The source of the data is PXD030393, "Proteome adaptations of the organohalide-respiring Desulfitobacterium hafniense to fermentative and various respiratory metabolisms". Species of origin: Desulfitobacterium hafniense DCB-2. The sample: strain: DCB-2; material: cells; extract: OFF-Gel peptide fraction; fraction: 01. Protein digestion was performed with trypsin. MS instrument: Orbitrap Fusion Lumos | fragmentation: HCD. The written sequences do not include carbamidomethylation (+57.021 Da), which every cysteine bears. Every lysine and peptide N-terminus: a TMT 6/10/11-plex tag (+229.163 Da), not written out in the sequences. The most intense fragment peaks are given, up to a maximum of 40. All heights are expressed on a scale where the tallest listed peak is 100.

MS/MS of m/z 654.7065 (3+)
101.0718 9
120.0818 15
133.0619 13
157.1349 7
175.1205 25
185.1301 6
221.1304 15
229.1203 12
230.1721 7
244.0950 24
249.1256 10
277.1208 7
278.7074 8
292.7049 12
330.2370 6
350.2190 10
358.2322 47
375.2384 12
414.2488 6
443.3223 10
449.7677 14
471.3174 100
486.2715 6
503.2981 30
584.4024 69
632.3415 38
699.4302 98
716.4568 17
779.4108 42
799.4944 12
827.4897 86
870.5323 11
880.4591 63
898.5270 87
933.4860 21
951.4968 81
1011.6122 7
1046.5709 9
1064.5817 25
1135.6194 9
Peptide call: QIIDQALATFEQSLR - confident
Modified residues: only the fixed ones
Chemical formula: C84[13C]4H145N22[15N]O27
Share of listed intensity explained: 93%
Bond coverage: 13 of 14
Protein: Methyl-accepting chemotaxis sensory transducer (Dhaf_3774, B8FRN0)
Protein positions: 94-108
Taxon: Desulfitobacterium hafniense
Precursor neutral mass: 1961.098 Da
Order taken from the database: S13-L14
Peak assignments:
y1: 175.1205
y3: 375.2384
y4: 503.2981
y5: 632.3415
y6: 779.4108
y7: 880.4591
y8: 951.4968
y9: 1064.5817
y10: 1135.6194
b1: 358.2322
b2: 471.3174
b3: 584.4024
b4: 699.4302
b5: 827.4897
b6: 898.5270
b7: 1011.6122
y4-NH3: 486.2715
y8-H2O: 933.4860
y9-H2O: 1046.5709
a1: 330.2370
a2: 443.3223
a5: 799.4944
a6: 870.5323
int(AL-CO): 157.1349
int(AL): 185.1301
int(TF-CO): 221.1304
int(ID): 229.1203
int(DQ): 244.0950
int(TF): 249.1256
int(FE): 277.1208
immonium Q: 101.0718
immonium F: 120.0818
cleaved tag: 230.1721